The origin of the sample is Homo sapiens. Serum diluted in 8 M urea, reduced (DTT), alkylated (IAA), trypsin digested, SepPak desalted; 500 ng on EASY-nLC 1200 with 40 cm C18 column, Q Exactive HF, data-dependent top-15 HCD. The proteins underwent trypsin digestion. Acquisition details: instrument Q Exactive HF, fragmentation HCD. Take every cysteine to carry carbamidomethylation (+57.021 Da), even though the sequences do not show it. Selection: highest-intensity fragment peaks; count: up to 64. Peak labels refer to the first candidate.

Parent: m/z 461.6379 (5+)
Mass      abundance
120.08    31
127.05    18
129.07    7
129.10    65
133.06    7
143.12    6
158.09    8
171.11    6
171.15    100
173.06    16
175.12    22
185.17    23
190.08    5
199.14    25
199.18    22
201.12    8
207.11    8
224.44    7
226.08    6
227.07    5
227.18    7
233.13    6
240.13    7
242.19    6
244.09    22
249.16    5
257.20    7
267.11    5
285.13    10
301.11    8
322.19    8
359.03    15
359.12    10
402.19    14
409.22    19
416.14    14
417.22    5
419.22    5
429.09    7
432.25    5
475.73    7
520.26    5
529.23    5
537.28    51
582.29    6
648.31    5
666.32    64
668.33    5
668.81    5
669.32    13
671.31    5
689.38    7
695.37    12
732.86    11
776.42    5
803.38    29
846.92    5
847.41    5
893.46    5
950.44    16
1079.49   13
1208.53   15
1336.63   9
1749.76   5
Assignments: {"y1 +R": 175.12, "y2 +F": 322.19, "y3 +S": 409.22, "y4 +Q": 537.28, "y5 +E": 666.32, "y6 +H": 803.38, "y6^2+": 402.19, "y7 +F": 950.44, "y7^2+": 475.73, "y8 +E": 1079.49, "y9 +E": 1208.53, "y10 +K": 1336.63, "y10^2+": 668.81, "y11^2+ +K": 732.86, "y13^2+ +DL": 846.92, "b2 +VV": 199.14, "y1-17": 158.09, "y4-17": 520.26, "y5-18": 648.31, "a2": 171.15, "internal LG-28": 143.12, "internal LG": 171.11, "internal GD": 173.06, "internal LK": 242.19, "internal DQ": 244.09, "internal KK": 257.20, "internal HE": 267.11, "internal FH": 285.13, "internal GDQ": 301.11, "internal DQD": 359.12, "internal GDQD": 416.14, "imm F": 120.08}
Proposed peptide: VVLGDQDLKKEEFHEQSFR, probability 0.99
Molecular formula: C102H158N28O33
Calculated monoisotopic mass: 2303.1546 Da
Share of listed intensity explained: 64%
Cleavages seen: 13 of 18
From protein: Factor VII-activating protease (HABP2, Q14520)
Position in protein: 373-391
Observed mass: 2303.153 Da
Stretches of unproven order: L3-Q6, D7-L8